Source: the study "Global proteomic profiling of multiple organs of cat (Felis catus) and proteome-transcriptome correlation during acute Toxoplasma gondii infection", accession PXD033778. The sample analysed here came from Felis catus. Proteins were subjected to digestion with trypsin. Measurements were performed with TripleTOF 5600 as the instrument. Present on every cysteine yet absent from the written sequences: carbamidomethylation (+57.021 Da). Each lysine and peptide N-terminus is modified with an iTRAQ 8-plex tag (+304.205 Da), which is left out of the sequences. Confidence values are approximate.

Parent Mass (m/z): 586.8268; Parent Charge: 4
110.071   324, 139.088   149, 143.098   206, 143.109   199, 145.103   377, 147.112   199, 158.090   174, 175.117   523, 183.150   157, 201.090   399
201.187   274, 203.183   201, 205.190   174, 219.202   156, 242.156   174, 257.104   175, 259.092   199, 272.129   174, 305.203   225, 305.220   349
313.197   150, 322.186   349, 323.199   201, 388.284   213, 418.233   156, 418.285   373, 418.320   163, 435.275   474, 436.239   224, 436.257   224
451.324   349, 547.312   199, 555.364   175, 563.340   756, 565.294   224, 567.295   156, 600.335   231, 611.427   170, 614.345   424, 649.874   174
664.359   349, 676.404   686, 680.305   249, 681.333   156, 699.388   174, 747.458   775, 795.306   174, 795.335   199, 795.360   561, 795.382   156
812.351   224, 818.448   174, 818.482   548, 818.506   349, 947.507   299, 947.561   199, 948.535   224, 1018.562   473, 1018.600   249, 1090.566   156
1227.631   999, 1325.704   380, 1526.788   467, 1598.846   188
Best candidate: MEDDKVAEAAIQIFR (confidence 99%)
Chemical formula: C89[13C]14H170N26[15N]2O31S
Monoisotopic mass: 2343.2718 Da
Precursor mass error: +2.7 ppm
Bond coverage: 13 of 14
Protein match: PDS5 cohesin associated factor A (PDS5A, A0ABI7Y9Q0)
Position in protein: 689-703
Organism: Felis catus
Order not fixed by the main ion series: none
Peak labels:
1227.631 b5+
747.458 y6+
563.340 y4+
676.404 y5+
795.360 b4+
818.482 y7+
175.117 y1+
435.275 y3+
1018.562 y9+
1526.788 b8+
322.186 y2+
436.257 b1+
565.294 b2+
158.090 y1-NH3+
699.388 b7++